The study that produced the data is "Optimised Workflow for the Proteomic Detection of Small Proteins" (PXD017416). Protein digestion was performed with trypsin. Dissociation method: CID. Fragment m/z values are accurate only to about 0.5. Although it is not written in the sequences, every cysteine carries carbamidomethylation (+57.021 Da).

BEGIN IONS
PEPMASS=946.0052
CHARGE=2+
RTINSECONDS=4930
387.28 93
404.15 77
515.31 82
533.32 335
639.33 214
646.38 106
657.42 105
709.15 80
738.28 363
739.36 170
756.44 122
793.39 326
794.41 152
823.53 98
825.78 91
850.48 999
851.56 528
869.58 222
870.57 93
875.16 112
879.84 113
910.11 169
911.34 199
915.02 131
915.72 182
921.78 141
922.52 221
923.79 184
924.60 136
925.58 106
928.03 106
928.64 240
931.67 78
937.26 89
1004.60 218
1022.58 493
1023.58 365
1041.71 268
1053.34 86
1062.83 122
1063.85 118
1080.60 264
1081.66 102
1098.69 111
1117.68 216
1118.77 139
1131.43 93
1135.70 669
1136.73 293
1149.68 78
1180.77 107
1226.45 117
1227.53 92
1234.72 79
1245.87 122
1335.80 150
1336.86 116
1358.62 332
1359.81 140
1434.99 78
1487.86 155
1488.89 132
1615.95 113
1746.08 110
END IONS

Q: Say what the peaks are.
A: 404.15 (y3) | 533.32 (y4) | 646.38 (y5) | 793.39 (y6) | 850.48 (y7) | 1022.58 (y9) | 1135.70 (y10) | 1234.72 (y11) | 1335.80 (y12) | 1434.99 (y13) | 657.42 (b6) | 756.44 (b7) | 869.58 (b8) | 1041.71 (b10) | 1098.69 (b11) | 1245.87 (b12) | 1358.62 (b13) | 1487.86 (b14) | 1615.95 (b15) | 387.28 (y3-NH3) | 515.31 (y4-H2O) | 1004.60 (y9-H2O) | 1117.68 (y10-H2O) | 639.33 (b6-H2O) | 922.52 (b9-H2O) | 1080.60 (b11-H2O) | 937.26 (prec-H2O²⁺) | 794.41 (y6 M+1) | 851.56 (y7 M+1) | 870.57 (b8 M+1) | 1023.58 (y9 M+1) | 1081.66 (b11-H2O M+1) | 1118.77 (y10-H2O M+1) | 1136.73 (y10 M+1) | 1336.86 (y12 M+1) | 1359.81 (b13 M+1) | 1488.89 (b14 M+1)

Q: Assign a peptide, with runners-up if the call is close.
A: {"DEIVVTVIATGFIEQEK": "99%"}

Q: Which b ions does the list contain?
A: b6, b7, b8, b10, b11, b12, b13, b14 and b15.

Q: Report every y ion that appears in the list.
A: y3, y4, y5, y6, y7, y9, y10, y11, y12 and y13.

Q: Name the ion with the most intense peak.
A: m/z 850.48 is identified as y7, representing the last 7 residues (GFIEQEK), charge 1+.

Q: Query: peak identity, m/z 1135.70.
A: m/z 1135.70: y10, the last 10 residues (IATGFIEQEK), charge 1+.